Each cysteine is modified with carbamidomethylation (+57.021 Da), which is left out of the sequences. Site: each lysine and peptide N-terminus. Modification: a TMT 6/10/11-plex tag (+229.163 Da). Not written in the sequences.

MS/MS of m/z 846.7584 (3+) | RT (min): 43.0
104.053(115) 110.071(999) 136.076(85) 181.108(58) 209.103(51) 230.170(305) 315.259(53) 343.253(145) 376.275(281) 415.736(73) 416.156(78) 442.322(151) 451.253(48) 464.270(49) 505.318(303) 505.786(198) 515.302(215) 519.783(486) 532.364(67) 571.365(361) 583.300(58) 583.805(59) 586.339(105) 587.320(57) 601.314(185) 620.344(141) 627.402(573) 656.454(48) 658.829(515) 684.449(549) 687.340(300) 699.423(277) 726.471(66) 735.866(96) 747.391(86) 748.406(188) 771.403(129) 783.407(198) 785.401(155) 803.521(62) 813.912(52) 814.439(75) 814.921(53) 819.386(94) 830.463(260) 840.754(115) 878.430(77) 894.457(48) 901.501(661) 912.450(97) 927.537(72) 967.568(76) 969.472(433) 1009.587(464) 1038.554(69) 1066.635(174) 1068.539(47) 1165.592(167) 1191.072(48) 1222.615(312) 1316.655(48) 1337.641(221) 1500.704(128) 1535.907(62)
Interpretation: GLDAIMAHYDGPVGEYDEK (98%)
Formula: C107[13C]8H174N24[15N]2O36S | Observed mass: 2537.253 Da
Assignments:
- 104.05: imm. M
- 110.07: imm. H
- 136.08: imm. Y
- 181.11: AH-CO internal
- 209.10: AH internal
- 230.17: intact tag
- 376.28: y1
- 416.16: HYD internal
- 505.32: y2
- 515.30: b3
- 519.78: b8^2+
- 583.30: y8^2+
- 583.81: y8^2+ M+1
- 586.34: b4
- 601.31: b9^2+
- 620.34: y3
- 658.83: b10^2+
- 687.34: b11^2+
- 699.42: b5
- 735.87: b12^2+
- 783.41: y4
- 785.40: b13^2+
- 813.91: b14^2+
- 819.39: y12^2+
- 830.46: b6
- 840.75: parent-H2O^3+
- 878.43: b15^2+
- 901.50: b7
- 912.45: y5
- 969.47: y6
- 1038.55: b8
- 1068.54: y7
- 1165.59: y8
- 1222.62: y9
- 1316.66: b10
- 1337.64: y10
- 1500.70: y11

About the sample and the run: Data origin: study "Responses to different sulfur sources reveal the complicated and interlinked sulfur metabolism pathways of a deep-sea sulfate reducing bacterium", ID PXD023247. The biological source of the sample is Oceanidesulfovibrio marinus. Recorded for this sample: run type: fraction series; strain: CS1; material: cells. The digest was prepared with trypsin. Mass spectrometer Q Exactive Plus, fragmentation HCD.